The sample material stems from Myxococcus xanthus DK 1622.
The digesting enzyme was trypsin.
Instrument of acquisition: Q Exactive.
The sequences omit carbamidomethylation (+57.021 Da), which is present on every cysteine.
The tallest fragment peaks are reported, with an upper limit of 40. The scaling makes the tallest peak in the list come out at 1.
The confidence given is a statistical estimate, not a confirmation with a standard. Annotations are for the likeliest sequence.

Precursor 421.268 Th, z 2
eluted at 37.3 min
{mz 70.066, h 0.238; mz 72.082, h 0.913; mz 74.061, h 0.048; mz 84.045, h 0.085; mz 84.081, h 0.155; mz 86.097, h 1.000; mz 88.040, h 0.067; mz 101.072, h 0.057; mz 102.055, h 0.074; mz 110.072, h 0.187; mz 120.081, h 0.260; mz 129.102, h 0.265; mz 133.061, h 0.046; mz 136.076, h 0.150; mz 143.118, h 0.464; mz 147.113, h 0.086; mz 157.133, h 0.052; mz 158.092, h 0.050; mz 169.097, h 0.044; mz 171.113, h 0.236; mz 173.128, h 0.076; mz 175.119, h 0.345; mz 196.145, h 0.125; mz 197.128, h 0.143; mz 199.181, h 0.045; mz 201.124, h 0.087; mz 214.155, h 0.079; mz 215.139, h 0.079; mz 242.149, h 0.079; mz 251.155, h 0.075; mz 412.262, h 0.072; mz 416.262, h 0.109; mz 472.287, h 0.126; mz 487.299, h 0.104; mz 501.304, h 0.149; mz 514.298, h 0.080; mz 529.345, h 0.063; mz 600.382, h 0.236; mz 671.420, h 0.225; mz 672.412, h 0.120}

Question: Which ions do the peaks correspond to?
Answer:
175.119 y1 +R
416.262 y3 +LQ
529.345 y4 +L
600.382 y5 +A
671.420 y6 +A
171.113 b2 +AV
242.149 b3 +A
158.092 y1-NH3
143.118 a2
214.155 a3
412.262 precursor-H2O 2+
72.082 imm V
84.045 imm Q-NH3
86.097 imm L/I
101.072 imm Q

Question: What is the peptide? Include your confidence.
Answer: AVAALLQR (secure, 99%)